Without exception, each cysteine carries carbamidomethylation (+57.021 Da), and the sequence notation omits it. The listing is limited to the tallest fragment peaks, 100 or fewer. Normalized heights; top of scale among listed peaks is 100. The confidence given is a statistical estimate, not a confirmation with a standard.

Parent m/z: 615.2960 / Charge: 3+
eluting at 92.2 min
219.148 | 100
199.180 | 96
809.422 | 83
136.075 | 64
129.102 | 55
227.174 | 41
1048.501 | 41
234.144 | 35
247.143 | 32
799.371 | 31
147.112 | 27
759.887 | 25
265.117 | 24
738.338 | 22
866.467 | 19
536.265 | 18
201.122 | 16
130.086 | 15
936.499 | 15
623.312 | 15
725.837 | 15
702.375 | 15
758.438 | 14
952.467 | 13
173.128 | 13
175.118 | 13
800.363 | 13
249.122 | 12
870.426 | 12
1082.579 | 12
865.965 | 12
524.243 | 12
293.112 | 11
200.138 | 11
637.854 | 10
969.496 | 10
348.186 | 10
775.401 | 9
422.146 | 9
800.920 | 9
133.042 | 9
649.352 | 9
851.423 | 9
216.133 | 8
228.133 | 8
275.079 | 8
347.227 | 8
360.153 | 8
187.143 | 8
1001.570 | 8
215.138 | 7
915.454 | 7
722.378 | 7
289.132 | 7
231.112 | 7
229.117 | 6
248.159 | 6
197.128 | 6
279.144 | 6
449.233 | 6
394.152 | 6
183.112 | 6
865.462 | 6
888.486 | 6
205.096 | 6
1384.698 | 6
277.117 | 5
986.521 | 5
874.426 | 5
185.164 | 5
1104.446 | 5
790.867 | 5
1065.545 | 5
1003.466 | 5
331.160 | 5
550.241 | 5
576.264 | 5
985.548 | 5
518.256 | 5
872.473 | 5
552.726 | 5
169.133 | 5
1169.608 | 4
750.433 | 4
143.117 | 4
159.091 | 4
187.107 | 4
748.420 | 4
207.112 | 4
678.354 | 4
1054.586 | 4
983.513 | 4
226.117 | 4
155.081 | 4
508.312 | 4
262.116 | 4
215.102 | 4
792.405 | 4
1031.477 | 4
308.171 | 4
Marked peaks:
* 147.112 = y1
* 234.144 = y2
* 347.227 = y3
* 722.378 = y6
* 1048.501 = y9
* 725.837 = y13^2
* 799.371 = y14^2
* 247.143 = b2
* 129.102 = y1-H2O
* 130.086 = y1-NH3
* 216.133 = y2-H2O
* 1031.477 = y9-NH3
* 219.148 = a2
* 262.116 = int. FGG
* 275.079 = int. GGC
* 422.146 = int. FGGC
* 133.042 = Imm-C(cam)
Peptide call: FVFGGCKPNDNNFLSK
Match confidence: 90%
PTMs: only the fixed ones
Explained intensity: 30%
Bonds covered: 7 of 15
Protein: Serine peptidase inhibitor, Kunitz type 1 b (LOC115573527, A0A671TUN6)
Protein positions: 269-284
Taxon: Sparus aurata
Observed mass: 1842.866 Da
Order not shown by the fragments: F1-V2, G4-K7, P8-D10, N11-F13
Probably co-isolated: IIVDELRQEVISTNSK [z=3] - b2 227.174, y3 348.186, y4 449.233, y5 536.265, y6 649.352, y7 748.420

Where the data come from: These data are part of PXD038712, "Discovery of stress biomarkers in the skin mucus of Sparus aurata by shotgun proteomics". The sample was taken from Sparus aurata. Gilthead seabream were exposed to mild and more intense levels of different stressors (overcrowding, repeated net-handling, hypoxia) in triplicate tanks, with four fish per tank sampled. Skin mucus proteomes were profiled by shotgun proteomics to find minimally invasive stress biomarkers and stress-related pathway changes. The sample: material: skin mucus; treatment: hypoxia. Cleavage enzyme: trypsin. Recorded on Q Exactive.